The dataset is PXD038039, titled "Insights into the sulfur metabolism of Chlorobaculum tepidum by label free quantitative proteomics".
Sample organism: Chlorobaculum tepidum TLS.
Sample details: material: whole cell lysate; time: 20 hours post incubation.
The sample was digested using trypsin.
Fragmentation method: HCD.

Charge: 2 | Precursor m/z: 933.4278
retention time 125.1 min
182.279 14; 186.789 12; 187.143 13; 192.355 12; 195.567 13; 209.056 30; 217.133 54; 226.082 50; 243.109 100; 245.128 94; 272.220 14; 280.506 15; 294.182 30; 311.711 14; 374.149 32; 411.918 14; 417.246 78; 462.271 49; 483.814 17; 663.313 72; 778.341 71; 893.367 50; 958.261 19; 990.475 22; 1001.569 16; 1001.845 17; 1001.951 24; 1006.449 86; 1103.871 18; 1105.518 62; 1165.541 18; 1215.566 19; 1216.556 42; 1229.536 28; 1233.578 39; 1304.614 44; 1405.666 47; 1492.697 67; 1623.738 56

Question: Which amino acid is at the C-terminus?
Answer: Arginine (R)

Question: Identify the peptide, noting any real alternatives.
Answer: NQMSTAQVLDDMDLER
How sure: 0.90
Lower-ranked matches: none

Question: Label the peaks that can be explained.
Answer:
226.082 → b(2)-NH3
243.109 → b(2)
374.149 → b(3)
417.246 → y(3)
663.313 → y(5)
778.341 → y(6)
893.367 → y(7)
1006.449 → y(8)
1105.518 → y(9)
1215.566 → y(10)-H2O
1216.556 → y(10)-NH3
1233.578 → y(10)
1304.614 → y(11)
1405.666 → y(12)
1492.697 → y(13)
1623.738 → y(14)